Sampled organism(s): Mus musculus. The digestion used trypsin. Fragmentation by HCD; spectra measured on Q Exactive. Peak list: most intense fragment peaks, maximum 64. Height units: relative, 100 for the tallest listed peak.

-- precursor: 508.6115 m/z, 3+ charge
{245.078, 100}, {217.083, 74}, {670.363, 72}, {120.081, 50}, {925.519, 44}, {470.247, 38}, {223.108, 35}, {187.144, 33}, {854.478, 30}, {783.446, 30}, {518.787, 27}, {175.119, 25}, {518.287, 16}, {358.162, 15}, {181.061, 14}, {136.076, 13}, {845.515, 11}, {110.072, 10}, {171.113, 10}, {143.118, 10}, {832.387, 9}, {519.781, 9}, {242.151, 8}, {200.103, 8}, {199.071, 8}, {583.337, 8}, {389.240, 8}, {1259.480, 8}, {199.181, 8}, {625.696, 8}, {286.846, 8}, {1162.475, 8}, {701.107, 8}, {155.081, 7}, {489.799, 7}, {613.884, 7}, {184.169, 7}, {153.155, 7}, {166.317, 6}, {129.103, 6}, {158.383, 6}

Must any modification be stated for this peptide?
Negative.

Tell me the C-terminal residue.
R, that is, arginine.

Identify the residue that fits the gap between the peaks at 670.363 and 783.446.
Here the gap is 113.083, a match for leucine or isoleucine (L/I) with its residue mass of 113.084.

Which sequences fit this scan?
DELLQAALSLSHAR
Match confidence: 0.99

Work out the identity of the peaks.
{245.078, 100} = b2, {217.083, 74} = a2, {670.363, 72} = y6, {120.081, 50} = unassigned, {925.519, 44} = y9, {470.247, 38} = y4, {223.108, 35} = unassigned, {187.144, 33} = unassigned, {854.478, 30} = unassigned, {783.446, 30} = y7, {518.787, 27} = y10-NH3++, {175.119, 25} = y1, {518.287, 16} = y10-H2O++, {358.162, 15} = b3, {181.061, 14} = unassigned, {136.076, 13} = unassigned, {845.515, 11} = unassigned, {110.072, 10} = immonium H, {171.113, 10} = unassigned, {143.118, 10} = unassigned, {832.387, 9} = unassigned, {519.781, 9} = unassigned, {242.151, 8} = int(LQ), {200.103, 8} = int(QA), {199.071, 8} = unassigned, {583.337, 8} = y5, {389.240, 8} = unassigned, {1259.480, 8} = unassigned, {199.181, 8} = unassigned, {625.696, 8} = unassigned, {286.846, 8} = unassigned, {1162.475, 8} = unassigned, {701.107, 8} = unassigned, {155.081, 7} = unassigned, {489.799, 7} = unassigned, {613.884, 7} = unassigned, {184.169, 7} = unassigned, {153.155, 7} = unassigned, {166.317, 6} = unassigned, {129.103, 6} = unassigned, {158.383, 6} = unassigned